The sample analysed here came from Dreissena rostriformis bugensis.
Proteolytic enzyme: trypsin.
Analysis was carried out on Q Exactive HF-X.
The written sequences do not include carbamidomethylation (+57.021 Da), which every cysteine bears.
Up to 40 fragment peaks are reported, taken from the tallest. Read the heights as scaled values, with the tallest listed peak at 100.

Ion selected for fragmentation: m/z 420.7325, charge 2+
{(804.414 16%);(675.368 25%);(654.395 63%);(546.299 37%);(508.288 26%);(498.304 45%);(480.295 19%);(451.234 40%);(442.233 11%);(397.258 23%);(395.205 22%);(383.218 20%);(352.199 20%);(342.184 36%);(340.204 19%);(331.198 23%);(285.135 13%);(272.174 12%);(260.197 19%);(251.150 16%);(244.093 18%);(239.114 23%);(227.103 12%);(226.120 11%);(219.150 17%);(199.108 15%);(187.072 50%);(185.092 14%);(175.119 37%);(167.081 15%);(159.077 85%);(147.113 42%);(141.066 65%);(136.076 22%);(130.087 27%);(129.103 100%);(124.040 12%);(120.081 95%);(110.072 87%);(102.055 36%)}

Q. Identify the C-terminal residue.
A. Residue: lysine (K).

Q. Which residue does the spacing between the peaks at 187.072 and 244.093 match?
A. Measured gap 57.021 versus residue mass 57.021: a match to glycine (G).

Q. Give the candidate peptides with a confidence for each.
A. {"GEGVTHLK": 0.99}

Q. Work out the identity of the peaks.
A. 102.055 -> imm E, 110.072 -> imm H, 129.103 -> y1-H2O+, 130.087 -> y1-NH3+, 147.113 -> y1+, 159.077 -> a2+, 187.072 -> b2+, 244.093 -> b3+, 260.197 -> y2+, 352.199 -> internal THL, 383.218 -> y7-H2O++, 395.205 -> internal GVTH, 397.258 -> y3+, 480.295 -> y4-H2O+, 498.304 -> y4+, 654.395 -> y6+

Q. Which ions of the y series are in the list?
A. y1, y2, y3, y4 and y6.